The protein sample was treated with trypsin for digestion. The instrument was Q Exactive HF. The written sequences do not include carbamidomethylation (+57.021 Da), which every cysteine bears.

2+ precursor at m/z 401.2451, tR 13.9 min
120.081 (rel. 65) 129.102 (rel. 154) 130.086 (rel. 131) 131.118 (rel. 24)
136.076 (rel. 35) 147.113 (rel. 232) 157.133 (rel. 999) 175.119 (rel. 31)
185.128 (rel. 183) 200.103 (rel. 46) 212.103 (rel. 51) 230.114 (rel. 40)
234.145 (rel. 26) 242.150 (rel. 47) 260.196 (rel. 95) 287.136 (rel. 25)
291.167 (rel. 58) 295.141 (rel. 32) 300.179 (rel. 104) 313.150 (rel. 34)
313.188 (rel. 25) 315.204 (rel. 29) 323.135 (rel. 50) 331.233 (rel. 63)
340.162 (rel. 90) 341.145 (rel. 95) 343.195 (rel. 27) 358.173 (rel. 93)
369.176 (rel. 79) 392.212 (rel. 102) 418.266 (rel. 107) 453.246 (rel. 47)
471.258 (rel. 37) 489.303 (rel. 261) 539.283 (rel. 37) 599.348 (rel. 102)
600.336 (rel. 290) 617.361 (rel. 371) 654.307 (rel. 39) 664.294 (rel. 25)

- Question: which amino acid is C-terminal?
  The residue is lysine (K).

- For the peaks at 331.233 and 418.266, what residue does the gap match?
  For a gap of 87.033, the match is serine (S), with residue mass 87.032.

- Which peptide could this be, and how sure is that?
  ALQASAIK
Reliability: firm

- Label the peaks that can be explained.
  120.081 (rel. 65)[?] 129.102 (rel. 154)[y1-H2O+] 130.086 (rel. 131)[y1-NH3+] 131.118 (rel. 24)[?]
136.076 (rel. 35)[?] 147.113 (rel. 232)[y1+] 157.133 (rel. 999)[a2+] 175.119 (rel. 31)[?]
185.128 (rel. 183)[b2+] 200.103 (rel. 46)[int(QA)] 212.103 (rel. 51)[int(ASA-H2O)] 230.114 (rel. 40)[int(ASA)]
234.145 (rel. 26)[?] 242.150 (rel. 47)[int(LQ)] 260.196 (rel. 95)[y2+] 287.136 (rel. 25)[int(QAS)]
291.167 (rel. 58)[?] 295.141 (rel. 32)[?] 300.179 (rel. 104)[y6-H2O++] 313.150 (rel. 34)[?]
313.188 (rel. 25)[b3+] 315.204 (rel. 29)[?] 323.135 (rel. 50)[?] 331.233 (rel. 63)[y3+]
340.162 (rel. 90)[?] 341.145 (rel. 95)[?] 343.195 (rel. 27)[int(ASAI)] 358.173 (rel. 93)[int(QASA)]
369.176 (rel. 79)[?] 392.212 (rel. 102)[?] 418.266 (rel. 107)[y4+] 453.246 (rel. 47)[b5-H2O+]
471.258 (rel. 37)[b5+] 489.303 (rel. 261)[y5+] 539.283 (rel. 37)[?] 599.348 (rel. 102)[y6-H2O+]
600.336 (rel. 290)[y6-NH3+] 617.361 (rel. 371)[y6+] 654.307 (rel. 39)[?] 664.294 (rel. 25)[?]